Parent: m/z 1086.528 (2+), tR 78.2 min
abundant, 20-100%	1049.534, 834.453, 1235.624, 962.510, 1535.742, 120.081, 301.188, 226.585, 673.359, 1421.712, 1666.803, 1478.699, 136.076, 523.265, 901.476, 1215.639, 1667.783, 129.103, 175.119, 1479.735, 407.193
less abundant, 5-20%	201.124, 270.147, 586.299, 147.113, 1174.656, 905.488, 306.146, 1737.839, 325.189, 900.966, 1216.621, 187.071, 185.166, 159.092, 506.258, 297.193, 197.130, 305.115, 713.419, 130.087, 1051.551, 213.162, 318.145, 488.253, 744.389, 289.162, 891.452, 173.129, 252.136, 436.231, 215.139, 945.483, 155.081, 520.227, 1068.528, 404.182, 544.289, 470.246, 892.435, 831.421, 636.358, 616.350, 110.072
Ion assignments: 175.119 [y1+ +R], 289.162 [y2+ +N], 436.231 [y3+ +F], 523.265 [y4+ +S], 636.358 [y5+ +L], 834.453 [y7+ +PT], 905.488 [y8+ +A], 962.510 [y9+ +G], 1049.534 [y10+ +S], 1235.624 [y11+ +W], 1421.712 [y12+ +W], 1478.699 [y13+ +G], 1535.742 [y14+ +G], 1666.803 [y15+ +M], 1737.839 [y16+ +A], 201.124 [b2+ +VT], 506.258 [b5+ +SFA], 945.483 [y9-NH3+], 270.147 [b3-H2O+], 488.253 [b5-H2O+], 173.129 [a2+], 197.130 [int(TL-H2O)], 215.139 [int(TL)], 306.146 [int(SFA)], 407.193 [int(TSFA)], 120.081 [Imm-F], 159.092 [Imm-W]
Suggested sequence: VTSFAMGGWWSGAPTLSFNR
Probability correct: 0.99
Other contenders: none in contention
Modifications: none; Chemical formula: C100H142N26O27S; Calculated mass: 2171.0258 Da; Explained intensity: 58%; Residues the ladder does not order: V1-T2, S3-F4, P14-T15

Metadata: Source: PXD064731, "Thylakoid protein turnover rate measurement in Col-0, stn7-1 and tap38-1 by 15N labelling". The sample is from Arabidopsis thaliana. Conditions of this sample: strain: Col-0; genotype: wild type; treatment: 15N metabolic labelling. Peptides were generated by digestion with trypsin. Mass spectrometer: Orbitrap Exploris 240. Fragmentation method: HCD.